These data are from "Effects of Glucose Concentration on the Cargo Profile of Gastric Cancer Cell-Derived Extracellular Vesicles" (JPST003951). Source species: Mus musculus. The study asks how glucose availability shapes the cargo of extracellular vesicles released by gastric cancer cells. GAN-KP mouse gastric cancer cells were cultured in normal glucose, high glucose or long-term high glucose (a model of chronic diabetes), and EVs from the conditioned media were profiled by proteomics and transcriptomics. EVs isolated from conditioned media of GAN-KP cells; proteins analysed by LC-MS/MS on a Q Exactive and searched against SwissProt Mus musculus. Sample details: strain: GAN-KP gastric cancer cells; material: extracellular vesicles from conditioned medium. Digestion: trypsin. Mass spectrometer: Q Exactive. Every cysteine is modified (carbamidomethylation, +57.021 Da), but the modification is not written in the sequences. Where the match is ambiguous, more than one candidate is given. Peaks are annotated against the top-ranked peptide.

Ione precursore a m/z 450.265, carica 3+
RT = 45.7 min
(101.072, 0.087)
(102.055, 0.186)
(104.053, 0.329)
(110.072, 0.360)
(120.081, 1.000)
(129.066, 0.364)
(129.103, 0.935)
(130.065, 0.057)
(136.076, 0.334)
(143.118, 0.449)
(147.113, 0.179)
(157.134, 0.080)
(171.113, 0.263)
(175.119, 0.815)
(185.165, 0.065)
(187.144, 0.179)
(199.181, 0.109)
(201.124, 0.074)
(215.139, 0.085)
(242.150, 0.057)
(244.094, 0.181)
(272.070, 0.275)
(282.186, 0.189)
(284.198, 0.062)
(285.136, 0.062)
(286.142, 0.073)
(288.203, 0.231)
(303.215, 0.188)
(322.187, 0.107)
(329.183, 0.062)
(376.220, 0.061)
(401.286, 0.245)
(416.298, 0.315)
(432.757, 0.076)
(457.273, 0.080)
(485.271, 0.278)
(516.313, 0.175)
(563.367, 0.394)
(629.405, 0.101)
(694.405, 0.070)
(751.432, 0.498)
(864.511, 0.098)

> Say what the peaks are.
175.119 y1, 303.215 y2, 416.298 y3, 563.367 y4, 282.186 y4²⁺, 694.405 y5, 751.432 y6, 376.220 y6²⁺, 864.511 y7, 432.757 y7²⁺, 485.271 b5, 143.118 int(GL-CO), 171.113 int(GL), 244.094 int(ADG), 284.198 int(GLL), 286.142 int(DGL), 104.053 M immonium, 120.081 F immonium

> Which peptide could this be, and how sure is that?
KADGLLGMFLKR (confidence 99%)

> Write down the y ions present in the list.
y1, y2, y3, y4, y5, y6 and y7.

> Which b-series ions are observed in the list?
b5.